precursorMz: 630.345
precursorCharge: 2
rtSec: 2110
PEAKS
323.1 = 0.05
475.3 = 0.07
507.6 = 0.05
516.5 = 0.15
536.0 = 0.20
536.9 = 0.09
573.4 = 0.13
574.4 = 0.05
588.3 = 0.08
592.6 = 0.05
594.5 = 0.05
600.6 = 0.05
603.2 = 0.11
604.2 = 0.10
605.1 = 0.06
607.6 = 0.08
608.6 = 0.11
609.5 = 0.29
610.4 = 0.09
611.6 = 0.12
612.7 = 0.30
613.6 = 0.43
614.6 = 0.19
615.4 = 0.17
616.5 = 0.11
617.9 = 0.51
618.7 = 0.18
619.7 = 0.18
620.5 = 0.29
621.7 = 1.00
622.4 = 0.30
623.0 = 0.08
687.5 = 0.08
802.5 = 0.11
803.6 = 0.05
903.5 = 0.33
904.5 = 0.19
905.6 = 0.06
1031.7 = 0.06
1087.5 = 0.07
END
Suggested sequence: NNKTDVIASAVK [90%]
Modified residues: none
Theoretical neutral mass: 1258.6881 Da
Matched intensity: 34%
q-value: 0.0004
From protein: Pyruvate kinase (pyk, A0A0E1EMP6)
Location: 381-392
Order taken from the database: A8-K12
Assigned peaks:
ion	m/z
y5	475.3
y6	588.3
y7	687.5
y8	802.5
y9	903.5
y10	1031.7
y10(2+)	516.5
b5 or y11(2+)	573.4
prec-H2O(2+)	621.7
y8 13C	803.6
y9 13C	904.5

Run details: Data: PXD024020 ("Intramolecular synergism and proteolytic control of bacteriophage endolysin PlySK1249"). Species in the dataset: Streptococcus agalactiae FSL S3-026 and Streptococcus dysgalactiae subsp. equisimilis SK1249. The protease used was trypsin. Fragment tolerance: 0.5 m/z.